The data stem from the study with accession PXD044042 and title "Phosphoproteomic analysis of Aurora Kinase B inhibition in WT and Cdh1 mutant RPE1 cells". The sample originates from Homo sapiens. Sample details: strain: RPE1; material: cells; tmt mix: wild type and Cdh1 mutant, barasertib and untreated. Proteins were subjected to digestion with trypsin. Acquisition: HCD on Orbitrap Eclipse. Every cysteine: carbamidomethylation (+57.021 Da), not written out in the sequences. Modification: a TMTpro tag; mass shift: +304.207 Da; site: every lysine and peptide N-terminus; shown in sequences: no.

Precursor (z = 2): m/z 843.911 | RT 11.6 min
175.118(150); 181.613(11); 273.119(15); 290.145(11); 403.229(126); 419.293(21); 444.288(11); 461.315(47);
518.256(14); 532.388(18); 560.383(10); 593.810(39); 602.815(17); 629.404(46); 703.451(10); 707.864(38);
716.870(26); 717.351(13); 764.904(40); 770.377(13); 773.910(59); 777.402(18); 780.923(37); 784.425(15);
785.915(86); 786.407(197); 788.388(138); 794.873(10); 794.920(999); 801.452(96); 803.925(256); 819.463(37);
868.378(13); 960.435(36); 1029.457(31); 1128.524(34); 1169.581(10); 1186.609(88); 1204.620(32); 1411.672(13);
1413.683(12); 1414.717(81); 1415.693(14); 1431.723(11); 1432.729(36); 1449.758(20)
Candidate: RVS[Phospho]GDAAQDLDR
Match probability: 99%
Next best: nothing close
Modifications: phosphorylation on S3
Molecular formula: C59[13C]7H113N20[15N]2O27P
Matched intensity: 67%
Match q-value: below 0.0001
Species: Homo sapiens
Precursor neutral mass: 1685.807 Da
Order not shown by the fragments: G4-D5, A7-Q8
Marked peaks: y1 175.118; y2 290.145; y3 403.229; y4 518.256; y6 717.351; y7 788.388; y9 960.435; b1 461.315; b2 560.383; y2-NH3 273.119; y7-H2O 770.377; y10-H3PO4 1029.457; y11-H3PO4 1128.524; b3-H3PO4 629.404; b5-H3PO4 801.452; b9-H3PO4 1186.609; b9-H3PO4 2+ 593.810; b11-H3PO4 1414.717; b11-H3PO4 2+ 707.864; a2 532.388; precursor-H3PO4 2+ 794.920